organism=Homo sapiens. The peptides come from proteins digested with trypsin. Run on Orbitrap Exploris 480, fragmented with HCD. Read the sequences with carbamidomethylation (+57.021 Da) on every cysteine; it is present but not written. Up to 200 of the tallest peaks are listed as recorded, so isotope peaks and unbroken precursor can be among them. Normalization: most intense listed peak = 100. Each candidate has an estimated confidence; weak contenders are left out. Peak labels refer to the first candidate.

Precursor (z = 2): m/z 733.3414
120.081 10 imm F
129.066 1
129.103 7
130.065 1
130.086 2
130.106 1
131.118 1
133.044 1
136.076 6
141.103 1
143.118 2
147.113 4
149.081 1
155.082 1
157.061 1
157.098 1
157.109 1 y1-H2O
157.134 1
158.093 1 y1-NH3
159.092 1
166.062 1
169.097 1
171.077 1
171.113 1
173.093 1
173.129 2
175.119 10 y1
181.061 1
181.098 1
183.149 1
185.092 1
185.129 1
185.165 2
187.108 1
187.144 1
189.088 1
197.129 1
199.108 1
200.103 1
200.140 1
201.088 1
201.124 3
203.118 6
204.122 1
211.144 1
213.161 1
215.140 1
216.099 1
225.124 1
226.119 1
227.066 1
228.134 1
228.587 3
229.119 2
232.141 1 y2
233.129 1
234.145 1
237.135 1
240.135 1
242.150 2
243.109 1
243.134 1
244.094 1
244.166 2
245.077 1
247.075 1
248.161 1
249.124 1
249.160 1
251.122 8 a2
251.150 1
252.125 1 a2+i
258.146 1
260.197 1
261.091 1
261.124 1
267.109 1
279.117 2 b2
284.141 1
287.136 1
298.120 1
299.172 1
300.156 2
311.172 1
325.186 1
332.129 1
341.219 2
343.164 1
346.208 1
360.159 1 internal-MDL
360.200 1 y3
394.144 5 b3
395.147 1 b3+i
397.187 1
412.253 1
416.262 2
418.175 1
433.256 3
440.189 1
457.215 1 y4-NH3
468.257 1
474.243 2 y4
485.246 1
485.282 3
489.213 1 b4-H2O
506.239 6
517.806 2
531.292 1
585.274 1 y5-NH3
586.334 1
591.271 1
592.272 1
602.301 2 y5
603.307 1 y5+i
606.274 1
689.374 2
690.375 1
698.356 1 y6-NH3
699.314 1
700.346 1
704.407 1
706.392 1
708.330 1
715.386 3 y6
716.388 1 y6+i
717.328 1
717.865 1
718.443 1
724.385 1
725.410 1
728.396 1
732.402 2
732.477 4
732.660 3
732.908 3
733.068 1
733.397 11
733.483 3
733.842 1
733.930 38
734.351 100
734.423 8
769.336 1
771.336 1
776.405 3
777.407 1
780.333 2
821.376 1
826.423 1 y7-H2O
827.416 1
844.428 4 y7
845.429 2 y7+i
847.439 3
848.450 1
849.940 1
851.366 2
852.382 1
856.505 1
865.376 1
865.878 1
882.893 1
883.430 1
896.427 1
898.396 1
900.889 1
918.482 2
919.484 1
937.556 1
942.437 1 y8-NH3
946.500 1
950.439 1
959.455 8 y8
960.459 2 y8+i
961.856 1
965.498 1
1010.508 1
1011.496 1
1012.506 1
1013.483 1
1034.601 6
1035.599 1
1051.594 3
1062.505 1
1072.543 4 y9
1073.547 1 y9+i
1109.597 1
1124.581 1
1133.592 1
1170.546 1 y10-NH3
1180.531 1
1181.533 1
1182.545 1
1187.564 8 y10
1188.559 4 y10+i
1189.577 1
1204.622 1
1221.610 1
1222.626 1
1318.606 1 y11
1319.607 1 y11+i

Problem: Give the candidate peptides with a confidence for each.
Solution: FMDLDELQNQGR
ID confidence: high, 99%
Runners-up: none found

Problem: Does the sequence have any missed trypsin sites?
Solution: There are none.

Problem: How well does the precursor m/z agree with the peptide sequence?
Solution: With a calculated m/z of 733.3406, the error comes to +1.0 ppm.